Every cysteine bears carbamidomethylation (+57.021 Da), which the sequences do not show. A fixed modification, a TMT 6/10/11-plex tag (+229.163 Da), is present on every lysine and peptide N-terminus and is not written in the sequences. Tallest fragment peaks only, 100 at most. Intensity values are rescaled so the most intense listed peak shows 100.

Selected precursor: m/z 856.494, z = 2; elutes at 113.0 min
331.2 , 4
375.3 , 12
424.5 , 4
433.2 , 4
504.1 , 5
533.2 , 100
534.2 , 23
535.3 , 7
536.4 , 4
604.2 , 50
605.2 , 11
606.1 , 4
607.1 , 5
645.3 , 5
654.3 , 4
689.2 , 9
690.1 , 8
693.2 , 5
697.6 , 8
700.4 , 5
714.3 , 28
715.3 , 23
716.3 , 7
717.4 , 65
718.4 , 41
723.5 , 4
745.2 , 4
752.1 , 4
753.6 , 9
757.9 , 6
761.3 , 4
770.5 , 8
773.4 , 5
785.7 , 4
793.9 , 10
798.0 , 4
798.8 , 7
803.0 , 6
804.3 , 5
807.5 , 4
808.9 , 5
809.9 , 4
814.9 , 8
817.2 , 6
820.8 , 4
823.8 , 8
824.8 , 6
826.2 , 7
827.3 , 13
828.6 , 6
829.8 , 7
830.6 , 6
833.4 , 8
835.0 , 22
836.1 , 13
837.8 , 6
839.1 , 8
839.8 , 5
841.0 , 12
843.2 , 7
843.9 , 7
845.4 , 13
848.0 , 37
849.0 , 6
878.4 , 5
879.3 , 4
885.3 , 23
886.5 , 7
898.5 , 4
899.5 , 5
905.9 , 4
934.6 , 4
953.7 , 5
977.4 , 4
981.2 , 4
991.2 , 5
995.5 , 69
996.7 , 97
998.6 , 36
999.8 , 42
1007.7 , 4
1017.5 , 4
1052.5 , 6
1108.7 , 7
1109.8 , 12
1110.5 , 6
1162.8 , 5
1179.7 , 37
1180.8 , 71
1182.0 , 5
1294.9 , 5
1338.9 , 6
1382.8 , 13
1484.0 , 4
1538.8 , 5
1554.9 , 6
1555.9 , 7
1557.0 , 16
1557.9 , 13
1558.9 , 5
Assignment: TSDALPAIPIETVR, probability 0.99
Modifications: only the fixed ones | Monoisotopic mass: 1710.9719 Da | Protein's organism: Paratrimastix pyriformis
Annotated peaks:
- y3, 375.3
- y4, 504.1
- y6, 714.3
- y7, 827.3
- y8, 898.5
- y9, 995.5
- y10, 1108.7
- y11, 1179.7
- b1, 331.2
- b3, 533.2
- b4, 604.2
- b5, 717.4
- b7, 885.3
- b8, 998.6
- a5, 689.2
- b3 M+1, 534.2
- b4 M+1, 605.2

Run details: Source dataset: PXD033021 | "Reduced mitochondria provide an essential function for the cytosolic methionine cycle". Taxon: Paratrimastix pyriformis. The proteins had been digested by trypsin. Spectra were acquired by CID fragmentation; the instrument was Orbitrap Fusion. The fragment scans are low resolution (about ±0.5 m/z).